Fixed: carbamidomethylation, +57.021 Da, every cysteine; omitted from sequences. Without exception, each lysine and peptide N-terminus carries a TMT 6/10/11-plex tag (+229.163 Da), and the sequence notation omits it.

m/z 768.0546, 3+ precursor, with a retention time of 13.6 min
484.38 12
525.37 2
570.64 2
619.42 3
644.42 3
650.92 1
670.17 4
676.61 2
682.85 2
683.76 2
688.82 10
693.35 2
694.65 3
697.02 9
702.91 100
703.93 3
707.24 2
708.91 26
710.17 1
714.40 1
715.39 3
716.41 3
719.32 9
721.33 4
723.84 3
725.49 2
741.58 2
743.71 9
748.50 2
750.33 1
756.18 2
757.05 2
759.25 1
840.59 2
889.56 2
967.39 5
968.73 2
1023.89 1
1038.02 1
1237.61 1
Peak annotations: 484.38: b5 2+; 1237.61: y12-H3PO4; 619.42: y12-H3PO4 2+; 723.84: y13-H2O 2+; 644.42: b9-H3PO4 2+
Ranked matches:
* GPKPEPPGS(ph)GS(ph)PAPPRR 90%
Modifications: phosphorylation on S9 and phosphorylation on S11; Formula: C89[13C]8H160N26[15N]2O32P2; Monoisotopic mass: 2301.1438 Da; Cleavages seen: 1 of 16; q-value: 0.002; Protein match: G patch domain-containing protein 8 (GPATCH8, Q9UKJ3); Residues: 730-746; Protein's organism: Homo sapiens; Precursor neutral mass: 2301.142 Da; Order taken from the database: G1-E5, P6-R17

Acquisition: Sample from Homo sapiens. Sample conditions: strain: HEK293T; material: cells; extract: phosphopeptide enrichment (Fe-NTA); fraction: 5. Proteins were digested with trypsin. Instrument used: Orbitrap Fusion Lumos. Fragmentation used: CID. Fragment masses are of low resolution, good to about 0.5 m/z.